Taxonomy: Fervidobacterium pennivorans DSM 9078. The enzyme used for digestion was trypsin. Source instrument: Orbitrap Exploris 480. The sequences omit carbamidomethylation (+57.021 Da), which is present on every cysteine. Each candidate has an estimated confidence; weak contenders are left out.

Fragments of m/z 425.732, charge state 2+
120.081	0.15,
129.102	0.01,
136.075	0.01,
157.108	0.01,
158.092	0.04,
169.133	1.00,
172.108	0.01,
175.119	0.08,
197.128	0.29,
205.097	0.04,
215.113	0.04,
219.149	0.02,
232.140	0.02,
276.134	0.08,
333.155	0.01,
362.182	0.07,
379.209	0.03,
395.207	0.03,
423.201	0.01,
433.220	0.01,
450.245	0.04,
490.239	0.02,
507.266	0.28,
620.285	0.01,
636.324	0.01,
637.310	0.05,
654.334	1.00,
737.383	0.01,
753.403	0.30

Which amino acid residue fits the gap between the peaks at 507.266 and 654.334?
The step is 147.068; phenylalanine (F) has residue mass 147.068 and matches it.

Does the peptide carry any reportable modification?
No, nothing to report.

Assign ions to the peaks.
y1 175.12; y2 232.14; y3 379.21; y4 450.25; y5 507.27; y6 654.33; y7 753.40; b2 197.13; y1-H2O 157.11; y1-NH3 158.09; y2-NH3 215.11; y3-NH3 362.18; y4-NH3 433.22; y5-NH3 490.24; y6-NH3 637.31; a2 169.13; internal FG 205.10; internal FGA 276.13; internal GAFG 333.16; internal FGAF 423.20; imm F 120.08

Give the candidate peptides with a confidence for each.
1) PVFGAFGR (very high, 99%)

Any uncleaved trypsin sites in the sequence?
No missed sites.

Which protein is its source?
Glycosyltransferase (Ferpe_0109, H9U9S8), residues 71 to 78.

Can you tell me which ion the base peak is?
m/z 169.133 is due to a2, that is, the first 2 residues (PV), charge 1+, minus CO.